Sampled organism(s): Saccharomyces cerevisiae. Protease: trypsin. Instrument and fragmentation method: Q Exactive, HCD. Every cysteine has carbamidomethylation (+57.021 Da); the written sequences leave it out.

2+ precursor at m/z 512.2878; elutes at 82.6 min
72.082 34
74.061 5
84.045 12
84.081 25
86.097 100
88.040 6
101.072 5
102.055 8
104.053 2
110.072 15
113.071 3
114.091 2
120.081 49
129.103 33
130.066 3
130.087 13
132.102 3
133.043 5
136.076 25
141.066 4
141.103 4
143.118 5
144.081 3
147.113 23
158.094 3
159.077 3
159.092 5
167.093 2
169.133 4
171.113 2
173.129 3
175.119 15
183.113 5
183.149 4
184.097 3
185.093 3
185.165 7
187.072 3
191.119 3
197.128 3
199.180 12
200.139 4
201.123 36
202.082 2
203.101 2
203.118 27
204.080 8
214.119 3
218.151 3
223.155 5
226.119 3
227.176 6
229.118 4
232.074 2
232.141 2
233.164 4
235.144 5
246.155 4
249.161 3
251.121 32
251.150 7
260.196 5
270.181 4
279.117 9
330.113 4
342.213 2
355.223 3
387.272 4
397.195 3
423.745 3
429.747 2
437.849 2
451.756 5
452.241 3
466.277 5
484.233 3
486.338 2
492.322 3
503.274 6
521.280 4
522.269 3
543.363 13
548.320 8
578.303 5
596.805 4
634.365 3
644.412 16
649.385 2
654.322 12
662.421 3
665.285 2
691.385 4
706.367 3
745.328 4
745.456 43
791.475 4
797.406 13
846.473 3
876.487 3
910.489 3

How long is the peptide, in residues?
Peptide length = 9 residues.

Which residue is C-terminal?
Arginine, R.

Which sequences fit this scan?
FMTTGVLVR
Confidence: 0.99

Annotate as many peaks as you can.
imm L/I at 86.097, imm F at 120.081, y7 at 745.456, imm V at 72.082, a2 at 251.121, y6 at 644.412, y1 at 175.119, y5 at 543.363, b2 at 279.117, parent-H2O^2+ at 503.274, imm T at 74.061, GVL internal at 270.181, y3 at 387.272, y8 at 876.487, y1-NH3 at 158.094, imm M at 104.053, y4 at 486.338, y8-H2O^2+ at 429.747